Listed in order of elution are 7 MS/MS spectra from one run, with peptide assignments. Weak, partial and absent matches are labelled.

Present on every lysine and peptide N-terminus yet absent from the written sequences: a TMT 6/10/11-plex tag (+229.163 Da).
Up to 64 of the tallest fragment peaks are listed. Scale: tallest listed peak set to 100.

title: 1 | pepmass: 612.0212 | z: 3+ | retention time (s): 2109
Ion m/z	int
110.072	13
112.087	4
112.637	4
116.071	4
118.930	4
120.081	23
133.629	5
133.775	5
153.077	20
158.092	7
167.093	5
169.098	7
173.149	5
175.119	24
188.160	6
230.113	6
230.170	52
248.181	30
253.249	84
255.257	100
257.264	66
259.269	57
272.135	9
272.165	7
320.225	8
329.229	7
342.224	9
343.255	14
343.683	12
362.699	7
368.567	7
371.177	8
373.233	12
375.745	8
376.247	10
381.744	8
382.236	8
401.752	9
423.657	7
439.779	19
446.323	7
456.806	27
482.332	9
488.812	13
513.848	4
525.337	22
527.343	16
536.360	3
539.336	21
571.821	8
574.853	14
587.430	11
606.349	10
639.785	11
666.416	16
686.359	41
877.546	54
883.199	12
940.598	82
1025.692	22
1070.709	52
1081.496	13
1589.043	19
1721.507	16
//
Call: LRPSPPVTAPATQNR (very likely, 90%)
Error: -0.3 ppm
Bonds covered: 7 of 14
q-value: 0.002
Organism: Pisum sativum
Peak labels:
- imm R-17, 112.09
- y(1)-17, 158.09
- y(1), 175.12
- intact tag, 230.17
- y(2)-17, 272.14
- b(4)^2+, 342.22
- b(1), 343.26
- y(6)^2+, 343.68
- b(5)-18^2+, 381.74
- b(5)-17^2+, 382.24
- b(2)-17, 482.33
- b(7)^2+, 488.81
- b(8)^2+, 539.34
- b(9)^2+, 574.85
- parent-17^3+, 606.35
- b(4)-17, 666.42
- y(6), 686.36
- b(6), 877.55

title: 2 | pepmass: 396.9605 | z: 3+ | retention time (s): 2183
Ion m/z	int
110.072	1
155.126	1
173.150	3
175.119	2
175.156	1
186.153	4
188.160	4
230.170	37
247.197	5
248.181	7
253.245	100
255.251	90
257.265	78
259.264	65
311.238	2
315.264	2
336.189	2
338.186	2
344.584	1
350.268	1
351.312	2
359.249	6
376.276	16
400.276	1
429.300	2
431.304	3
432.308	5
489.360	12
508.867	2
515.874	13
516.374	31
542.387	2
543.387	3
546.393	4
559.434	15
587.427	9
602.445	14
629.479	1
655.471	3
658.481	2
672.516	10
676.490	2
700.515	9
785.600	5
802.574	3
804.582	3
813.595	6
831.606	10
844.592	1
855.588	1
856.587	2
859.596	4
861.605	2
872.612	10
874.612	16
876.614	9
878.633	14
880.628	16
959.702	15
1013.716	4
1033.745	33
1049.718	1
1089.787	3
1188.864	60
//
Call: no peptide assigned

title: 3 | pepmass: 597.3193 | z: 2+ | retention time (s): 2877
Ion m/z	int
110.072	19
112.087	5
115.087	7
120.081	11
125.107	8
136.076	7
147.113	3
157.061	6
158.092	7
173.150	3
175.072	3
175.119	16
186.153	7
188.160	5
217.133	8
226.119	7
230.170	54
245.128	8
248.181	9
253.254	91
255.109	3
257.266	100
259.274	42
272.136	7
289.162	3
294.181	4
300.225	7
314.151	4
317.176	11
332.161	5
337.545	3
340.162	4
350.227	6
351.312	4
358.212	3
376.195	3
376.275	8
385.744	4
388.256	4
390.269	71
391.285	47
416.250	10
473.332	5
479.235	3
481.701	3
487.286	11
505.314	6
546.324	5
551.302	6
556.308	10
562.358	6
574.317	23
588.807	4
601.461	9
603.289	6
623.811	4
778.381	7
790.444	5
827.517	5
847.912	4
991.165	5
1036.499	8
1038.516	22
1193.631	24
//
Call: WASPFSNR (very likely, 90%)
Error: +4.1 ppm
Bonds covered: 6 of 7
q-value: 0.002
Organism: Pisum sativum
Peak labels:
- imm R-17, 112.09
- imm F, 120.08
- y(1)-17, 158.09
- y(1), 175.12
- intact tag, 230.17
- y(2)-17, 272.14
- y(2), 289.16
- y(3), 376.20
- a(1), 388.26
- b(1), 416.25
- b(2), 487.29
- a(3), 546.32
- b(3)-18, 556.31
- b(3), 574.32
- parent-17^2+, 588.81
- y(5)-17, 603.29
- y(7), 778.38
- parent, 1193.63

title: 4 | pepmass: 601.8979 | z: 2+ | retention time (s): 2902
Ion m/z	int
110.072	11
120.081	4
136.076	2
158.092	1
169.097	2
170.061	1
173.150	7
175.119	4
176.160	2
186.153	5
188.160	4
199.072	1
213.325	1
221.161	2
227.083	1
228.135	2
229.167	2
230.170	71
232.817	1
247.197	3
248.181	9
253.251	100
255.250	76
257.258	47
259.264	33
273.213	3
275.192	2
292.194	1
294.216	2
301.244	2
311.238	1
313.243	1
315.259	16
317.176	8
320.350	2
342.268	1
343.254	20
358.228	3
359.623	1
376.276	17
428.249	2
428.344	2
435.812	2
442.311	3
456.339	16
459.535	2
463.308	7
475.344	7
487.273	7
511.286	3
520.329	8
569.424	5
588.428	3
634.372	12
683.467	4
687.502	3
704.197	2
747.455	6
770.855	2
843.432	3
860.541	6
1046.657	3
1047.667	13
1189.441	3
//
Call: ILLNGSK (very likely, 90%)
Error: +1.0 ppm
Bonds covered: 6 of 6
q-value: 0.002
Organism: Pisum sativum
Peak labels:
- intact tag, 230.17
- a(1), 315.26
- b(1), 343.25
- y(1), 376.28
- a(2), 428.34
- b(2), 456.34
- y(2), 463.31
- y(3), 520.33
- b(3), 569.42
- y(4), 634.37
- b(4), 683.47
- y(5), 747.46
- y(6), 860.54

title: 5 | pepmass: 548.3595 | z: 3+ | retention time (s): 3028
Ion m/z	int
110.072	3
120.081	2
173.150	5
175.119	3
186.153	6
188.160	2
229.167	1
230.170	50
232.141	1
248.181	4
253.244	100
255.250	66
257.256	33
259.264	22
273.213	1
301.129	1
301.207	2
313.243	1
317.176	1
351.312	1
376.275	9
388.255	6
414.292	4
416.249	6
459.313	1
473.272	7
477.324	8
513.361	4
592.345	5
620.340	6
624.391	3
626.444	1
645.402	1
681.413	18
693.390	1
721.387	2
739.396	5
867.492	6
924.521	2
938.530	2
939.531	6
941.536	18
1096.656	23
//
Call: AIVIVTVKEGR (likely, 70%)
Peak labels:
- y(1), 175.12
- intact tag, 230.17
- y(2), 232.14
- a(1), 273.21
- b(1), 301.21
- b(2), 414.29
- b(3), 513.36
- b(4), 626.44

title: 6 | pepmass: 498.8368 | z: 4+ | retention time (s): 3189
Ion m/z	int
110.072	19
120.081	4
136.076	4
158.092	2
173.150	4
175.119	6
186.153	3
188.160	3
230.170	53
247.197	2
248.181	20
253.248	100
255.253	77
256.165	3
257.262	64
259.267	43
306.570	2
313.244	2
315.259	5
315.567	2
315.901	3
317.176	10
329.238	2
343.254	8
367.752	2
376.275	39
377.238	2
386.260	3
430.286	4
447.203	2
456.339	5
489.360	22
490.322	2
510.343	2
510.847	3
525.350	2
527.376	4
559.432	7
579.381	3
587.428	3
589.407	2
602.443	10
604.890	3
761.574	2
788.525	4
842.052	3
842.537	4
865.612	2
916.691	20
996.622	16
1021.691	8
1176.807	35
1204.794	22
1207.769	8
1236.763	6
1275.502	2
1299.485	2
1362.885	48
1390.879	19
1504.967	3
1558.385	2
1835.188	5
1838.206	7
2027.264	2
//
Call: KKPYWIIK (very likely, 95%)
Error: +3.7 ppm
Bonds covered: 6 of 7
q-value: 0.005
Organism: Pisum sativum
Peak labels:
- imm Y, 136.08
- intact tag, 230.17
- b(2)^3+, 315.57
- y(1), 376.28
- y(2), 489.36
- a(1), 559.43
- b(1), 587.43
- y(3), 602.44
- y(4), 788.53
- a(2), 916.69
- a(4), 1176.81
- b(4), 1204.79
- a(5), 1362.89
- b(5), 1390.88

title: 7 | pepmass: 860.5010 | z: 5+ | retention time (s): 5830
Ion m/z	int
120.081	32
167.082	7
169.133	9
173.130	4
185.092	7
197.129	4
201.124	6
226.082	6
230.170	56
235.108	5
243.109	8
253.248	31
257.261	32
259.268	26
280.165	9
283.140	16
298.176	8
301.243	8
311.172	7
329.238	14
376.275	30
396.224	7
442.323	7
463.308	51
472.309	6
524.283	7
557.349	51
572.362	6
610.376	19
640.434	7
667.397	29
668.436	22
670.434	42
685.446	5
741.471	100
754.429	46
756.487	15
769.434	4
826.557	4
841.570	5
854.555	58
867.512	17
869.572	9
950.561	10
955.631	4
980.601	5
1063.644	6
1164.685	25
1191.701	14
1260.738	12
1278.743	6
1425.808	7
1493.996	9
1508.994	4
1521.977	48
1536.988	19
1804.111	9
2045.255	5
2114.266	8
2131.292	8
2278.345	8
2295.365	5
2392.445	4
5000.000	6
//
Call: no confident match

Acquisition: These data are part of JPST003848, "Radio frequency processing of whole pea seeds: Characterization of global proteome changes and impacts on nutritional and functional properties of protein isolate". The sample material stems from Lathyrus oleraceus subsp. oleraceus. The sample: material: seed protein isolate. enzyme=trypsin. The mass spectrometer used for acquisition was Q Exactive.